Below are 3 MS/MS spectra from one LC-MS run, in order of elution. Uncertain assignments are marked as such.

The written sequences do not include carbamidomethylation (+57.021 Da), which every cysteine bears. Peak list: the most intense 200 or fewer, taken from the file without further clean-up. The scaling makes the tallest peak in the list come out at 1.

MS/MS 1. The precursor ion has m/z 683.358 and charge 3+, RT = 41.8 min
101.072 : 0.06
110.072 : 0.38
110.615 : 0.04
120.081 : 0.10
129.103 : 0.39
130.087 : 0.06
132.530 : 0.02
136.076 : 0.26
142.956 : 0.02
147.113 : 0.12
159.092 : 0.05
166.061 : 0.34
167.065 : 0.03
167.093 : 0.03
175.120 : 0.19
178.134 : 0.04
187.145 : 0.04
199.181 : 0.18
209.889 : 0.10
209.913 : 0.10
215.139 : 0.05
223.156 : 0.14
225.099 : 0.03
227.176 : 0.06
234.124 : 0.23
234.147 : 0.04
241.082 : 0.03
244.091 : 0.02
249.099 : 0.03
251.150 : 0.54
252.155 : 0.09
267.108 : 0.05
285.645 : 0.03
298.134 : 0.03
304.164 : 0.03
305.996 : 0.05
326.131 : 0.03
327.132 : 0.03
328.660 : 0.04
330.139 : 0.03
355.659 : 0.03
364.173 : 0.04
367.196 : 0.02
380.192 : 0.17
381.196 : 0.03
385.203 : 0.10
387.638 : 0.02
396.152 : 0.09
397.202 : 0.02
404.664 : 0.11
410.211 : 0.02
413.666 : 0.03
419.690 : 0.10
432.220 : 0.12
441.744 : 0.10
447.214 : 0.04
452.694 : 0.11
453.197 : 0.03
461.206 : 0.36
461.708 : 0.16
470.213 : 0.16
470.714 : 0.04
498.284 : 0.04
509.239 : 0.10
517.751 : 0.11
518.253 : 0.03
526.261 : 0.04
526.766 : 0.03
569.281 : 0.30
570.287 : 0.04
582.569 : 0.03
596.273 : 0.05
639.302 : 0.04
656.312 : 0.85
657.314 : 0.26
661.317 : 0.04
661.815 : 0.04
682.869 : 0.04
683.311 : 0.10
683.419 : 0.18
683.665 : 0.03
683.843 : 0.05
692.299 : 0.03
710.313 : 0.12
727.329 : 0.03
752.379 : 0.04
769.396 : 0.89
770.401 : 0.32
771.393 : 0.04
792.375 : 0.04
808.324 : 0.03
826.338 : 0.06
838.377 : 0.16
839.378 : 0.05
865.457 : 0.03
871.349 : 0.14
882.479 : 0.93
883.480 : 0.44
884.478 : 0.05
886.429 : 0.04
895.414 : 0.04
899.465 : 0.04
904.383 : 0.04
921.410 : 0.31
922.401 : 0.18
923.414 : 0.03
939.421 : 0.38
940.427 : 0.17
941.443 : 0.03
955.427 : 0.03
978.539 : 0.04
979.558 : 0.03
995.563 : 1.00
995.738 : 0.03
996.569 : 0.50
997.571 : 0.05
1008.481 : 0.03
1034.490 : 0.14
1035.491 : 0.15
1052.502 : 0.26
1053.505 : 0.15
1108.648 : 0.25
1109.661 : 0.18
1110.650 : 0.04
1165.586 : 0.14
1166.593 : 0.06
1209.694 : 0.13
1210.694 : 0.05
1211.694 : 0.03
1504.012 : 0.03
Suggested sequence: IHEESNQTIIIISHQER at M+1, confident, 99%
Intensity explained: 74%
Assigned peaks: 175.120 y1 | 304.164 y2 | 432.220 y3 | 569.281 y4 | 656.312 y5 | 328.660 y5(2+) | 769.396 y6 | 385.203 y6(2+) | 882.479 y7 | 441.744 y7(2+) | 995.563 y8 | 498.284 y8(2+) | 1108.648 y9 | 1209.694 y10 | 251.150 b2 | 380.192 b3 | 509.239 b4 | 596.273 b5 | 710.313 b6 | 355.659 b6(2+) | 838.377 b7 | 419.690 b7(2+) | 939.421 b8 | 470.213 b8(2+) | 1052.502 b9 | 1165.586 b10 | 752.379 y6-17 | 865.457 y7-17 | 978.539 y8-17 | 692.299 b6-18 | 921.410 b8-18 | 922.401 b8-17 | 461.206 b8-18(2+) | 1034.490 b9-18 | 517.751 b9-18(2+) | 223.156 a2 | 187.145 TI-28 internal | 199.181 II-28 internal | 215.139 TI internal | 225.099 SH internal | 227.176 II internal | 249.099 HE-18 internal | 267.108 HE internal | 330.139 SNQ internal | 396.152 HEE internal | 101.072 Imm-Q | 110.072 Imm-H | 252.155 b2 iso1 | 381.196 b3 iso1 | 461.708 b8-18(2+) iso1 | 470.714 b8(2+) iso1 | 518.253 b9-18(2+) iso1 | 570.287 y4 iso1 | 657.314 y5 iso1 | 770.401 y6 iso1 | 839.378 b7 iso1 | 883.480 y7 iso1 | 884.478 y7 iso2 | 940.427 b8 iso1 | 996.569 y8 iso1 | 997.571 y8 iso2 | 1035.491 b9-18 iso1 | 1053.505 b9 iso1 | 1166.593 b10 iso1 | 1210.694 y10 iso1 | 1211.694 y10 iso2

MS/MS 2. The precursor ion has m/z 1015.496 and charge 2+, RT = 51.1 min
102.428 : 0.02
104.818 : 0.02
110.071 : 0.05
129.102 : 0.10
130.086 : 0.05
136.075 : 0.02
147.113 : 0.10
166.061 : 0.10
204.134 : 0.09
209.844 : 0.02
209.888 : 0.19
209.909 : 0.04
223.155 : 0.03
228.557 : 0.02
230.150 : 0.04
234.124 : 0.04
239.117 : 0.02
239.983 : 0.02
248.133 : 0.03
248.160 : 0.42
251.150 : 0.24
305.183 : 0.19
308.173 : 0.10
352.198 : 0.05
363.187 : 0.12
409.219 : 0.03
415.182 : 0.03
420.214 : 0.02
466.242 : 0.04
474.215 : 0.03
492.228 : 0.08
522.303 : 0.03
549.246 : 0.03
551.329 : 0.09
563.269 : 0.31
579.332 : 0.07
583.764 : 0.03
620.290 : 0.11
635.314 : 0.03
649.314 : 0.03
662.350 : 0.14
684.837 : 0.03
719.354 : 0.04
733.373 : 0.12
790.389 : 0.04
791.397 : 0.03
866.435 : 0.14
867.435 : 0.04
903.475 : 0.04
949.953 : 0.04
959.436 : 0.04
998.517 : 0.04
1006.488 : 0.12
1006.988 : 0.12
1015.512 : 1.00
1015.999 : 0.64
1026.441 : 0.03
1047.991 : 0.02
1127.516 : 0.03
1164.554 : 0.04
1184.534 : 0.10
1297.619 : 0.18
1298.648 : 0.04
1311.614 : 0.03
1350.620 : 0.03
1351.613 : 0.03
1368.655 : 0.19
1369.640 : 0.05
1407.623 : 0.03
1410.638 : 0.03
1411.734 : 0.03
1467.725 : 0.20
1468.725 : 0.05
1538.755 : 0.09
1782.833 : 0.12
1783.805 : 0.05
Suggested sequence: no reliable match

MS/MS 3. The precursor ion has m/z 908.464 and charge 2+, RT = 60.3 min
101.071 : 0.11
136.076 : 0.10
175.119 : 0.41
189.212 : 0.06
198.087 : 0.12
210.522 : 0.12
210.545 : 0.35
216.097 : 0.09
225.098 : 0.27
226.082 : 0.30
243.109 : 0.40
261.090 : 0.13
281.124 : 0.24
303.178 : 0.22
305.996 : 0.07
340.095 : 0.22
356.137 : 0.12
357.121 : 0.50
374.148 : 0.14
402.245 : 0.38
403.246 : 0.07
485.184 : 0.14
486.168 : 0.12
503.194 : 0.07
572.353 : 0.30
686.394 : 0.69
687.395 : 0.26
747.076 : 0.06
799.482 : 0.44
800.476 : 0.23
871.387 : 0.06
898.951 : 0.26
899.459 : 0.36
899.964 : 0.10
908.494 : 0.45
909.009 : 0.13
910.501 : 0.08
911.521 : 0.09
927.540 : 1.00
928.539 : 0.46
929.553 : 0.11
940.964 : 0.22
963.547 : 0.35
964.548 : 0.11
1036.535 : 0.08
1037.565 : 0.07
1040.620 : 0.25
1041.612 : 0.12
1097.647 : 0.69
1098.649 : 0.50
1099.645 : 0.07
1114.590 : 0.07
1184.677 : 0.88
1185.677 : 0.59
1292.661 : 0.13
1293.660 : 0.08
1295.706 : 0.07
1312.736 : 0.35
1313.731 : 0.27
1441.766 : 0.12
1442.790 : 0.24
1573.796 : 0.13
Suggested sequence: QNMEQSGIQINGIVQR at M+1, confident, 99%
Intensity explained: 74%
Assigned peaks: 175.119 y1 | 303.178 y2 | 402.245 y3 | 572.353 y5 | 686.394 y6 | 799.482 y7 | 927.540 y8 | 1040.620 y9 | 1097.647 y10 | 1184.677 y11 | 1312.736 y12 | 1441.766 y13 | 243.109 b2 | 374.148 b3 | 503.194 b4 | 910.501 y8-17 | 1295.706 y12-17 | 225.098 b2-18 | 226.082 b2-17 | 356.137 b3-18 | 357.121 b3-17 | 485.184 b4-18 | 486.168 b4-17 | 101.071 a1 | 898.951 p-18(2+) | 899.459 p-17(2+) | 198.087 QS-18 internal | 216.097 QS internal | 261.090 ME internal | 403.246 y3 iso1 | 687.395 y6 iso1 | 899.964 p-17(2+) iso1 | 928.539 y8 iso1 | 1098.649 y10 iso1 | 1099.645 y10 iso2 | 1185.677 y11 iso1 | 1313.731 y12 iso1

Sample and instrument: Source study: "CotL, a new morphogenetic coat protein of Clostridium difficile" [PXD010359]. Species of origin: Clostridioides difficile 630. Cleavage enzyme: trypsin. Acquisition details: instrument Q Exactive HF, fragmentation HCD.